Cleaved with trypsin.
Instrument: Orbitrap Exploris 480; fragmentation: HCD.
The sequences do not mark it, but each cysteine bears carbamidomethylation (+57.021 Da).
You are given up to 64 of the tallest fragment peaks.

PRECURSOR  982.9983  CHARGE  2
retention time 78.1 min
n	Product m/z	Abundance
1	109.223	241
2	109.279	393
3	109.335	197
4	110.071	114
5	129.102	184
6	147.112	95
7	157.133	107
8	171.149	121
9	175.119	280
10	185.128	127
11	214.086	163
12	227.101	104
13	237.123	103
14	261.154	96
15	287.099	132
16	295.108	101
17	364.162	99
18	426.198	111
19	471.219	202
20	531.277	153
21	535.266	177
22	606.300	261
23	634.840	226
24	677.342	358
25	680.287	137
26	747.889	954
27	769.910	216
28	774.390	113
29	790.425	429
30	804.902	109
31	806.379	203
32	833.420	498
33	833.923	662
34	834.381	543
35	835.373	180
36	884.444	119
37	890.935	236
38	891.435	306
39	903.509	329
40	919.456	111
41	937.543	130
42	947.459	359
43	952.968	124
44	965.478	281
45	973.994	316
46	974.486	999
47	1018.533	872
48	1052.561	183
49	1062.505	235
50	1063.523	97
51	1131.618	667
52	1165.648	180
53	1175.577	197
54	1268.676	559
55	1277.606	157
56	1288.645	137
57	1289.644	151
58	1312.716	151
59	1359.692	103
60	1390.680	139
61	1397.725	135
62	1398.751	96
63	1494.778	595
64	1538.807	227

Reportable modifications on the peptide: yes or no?
Modifications to report: none.

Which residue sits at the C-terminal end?
Arginine, i.e. R.

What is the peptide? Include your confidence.
ALDGNPEHIDILAAGTAMR, probability 99%

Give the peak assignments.
p-NH3++	974.486
y14++	747.889
y10	1018.533
y11	1131.618
y16++ 13C	833.923
y14	1494.778
y12	1268.676
b8	834.381
y16++	833.420
y8	790.425
b9	947.459
y7	677.342
y9	903.509
p-H2O++	973.994
y17++ 13C	891.435
y1	175.119
y6	606.300
y17++	890.935
y12++	634.840
a8	806.379
b5	471.219
b11	1175.577
y5	535.266
b12 13C	1289.644
b12	1288.645
b7-NH3	680.287
y13	1397.725
internal DGN	287.099
b2	185.128
imm(H)	110.071
y15++	804.902
a2	157.133
internal PE	227.101
b13	1359.692
internal PEH	364.162

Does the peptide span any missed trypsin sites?
None.

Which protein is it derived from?
3-phosphoshikimate 1-carboxyvinyltransferase (aroA, A0A6N2VEU9, Bacteroides intestinalis), residues 55 to 73.

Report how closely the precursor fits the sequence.
Theory gives m/z 982.9966; the error is then +1.8 ppm.